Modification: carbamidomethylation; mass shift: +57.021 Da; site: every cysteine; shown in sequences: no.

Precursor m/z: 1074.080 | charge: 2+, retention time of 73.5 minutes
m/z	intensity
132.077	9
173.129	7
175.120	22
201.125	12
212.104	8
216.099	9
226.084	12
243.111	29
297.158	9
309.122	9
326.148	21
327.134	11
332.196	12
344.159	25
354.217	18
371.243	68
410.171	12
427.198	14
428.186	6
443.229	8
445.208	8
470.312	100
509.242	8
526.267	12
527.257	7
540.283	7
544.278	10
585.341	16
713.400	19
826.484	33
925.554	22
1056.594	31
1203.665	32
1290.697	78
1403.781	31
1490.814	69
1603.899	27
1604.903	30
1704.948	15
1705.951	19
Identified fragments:
175.120: y1
371.243: y3
470.312: y4
585.341: y5
713.400: y6
826.484: y7
925.554: y8
1056.594: y9
1203.665: y10
1290.697: y11
1403.781: y12
1490.814: y13
1603.899: y14
1704.948: y15
201.125: b2
443.229: b4
544.278: b5
354.217: y3-NH3
297.158: b3-H2O
526.267: b5-H2O
173.129: a2
216.099: internal-TN
243.111: internal-NQ
326.148: internal-TNQ-H2O
344.159: internal-TNQ
445.208: internal-TNQT
1604.903: y14 iso1
1705.951: y15 iso1
Possible sequences:
- VTNQTLSLSFMVLQDVPVR	99%
Mods: none | Chemical formula: C95H159N25O29S | Monoisotopic mass: 2146.1456 Da | Bonds covered: 15 of 18 | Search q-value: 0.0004 | Protein match: Alpha-2-macroglobulin (LOC113922167, A0A6J2D0A8) | Residues: 1423-1441 | Measured neutral mass: 2146.145 Da | Order not fixed by the main ion series: V1-T2, N3-Q4, P17-V18

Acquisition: Organism of origin: Zalophus californianus. Experimental condition: material: plasma, undepleted. Digestion enzyme: trypsin. The measurements were made on Orbitrap Fusion Lumos.